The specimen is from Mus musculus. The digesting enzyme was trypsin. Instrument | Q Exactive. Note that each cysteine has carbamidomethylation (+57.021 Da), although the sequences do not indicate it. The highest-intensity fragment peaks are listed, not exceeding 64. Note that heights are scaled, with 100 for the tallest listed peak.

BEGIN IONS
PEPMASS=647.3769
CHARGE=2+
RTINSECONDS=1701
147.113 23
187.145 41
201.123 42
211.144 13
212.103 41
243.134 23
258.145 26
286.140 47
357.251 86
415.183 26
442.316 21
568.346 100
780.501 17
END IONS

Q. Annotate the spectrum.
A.
y1 147.113
y3 357.251
y5 568.346
y7 780.501
b3 286.140
b4 415.183
a3 258.145
int(PI) 211.144
int(PN) 212.103
int(LE) 243.134

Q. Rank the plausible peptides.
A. DGLEVIVPNPIK, probability 99%

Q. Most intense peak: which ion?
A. The ion y5 accounts for m/z 568.346: the last 5 residues (PNPIK), charge 1+.

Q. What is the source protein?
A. Titin (Ttn, A2ASS6), residues 15191 to 15202.

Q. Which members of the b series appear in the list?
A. b3 and b4.

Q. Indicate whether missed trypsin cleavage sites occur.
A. No missed cleavages.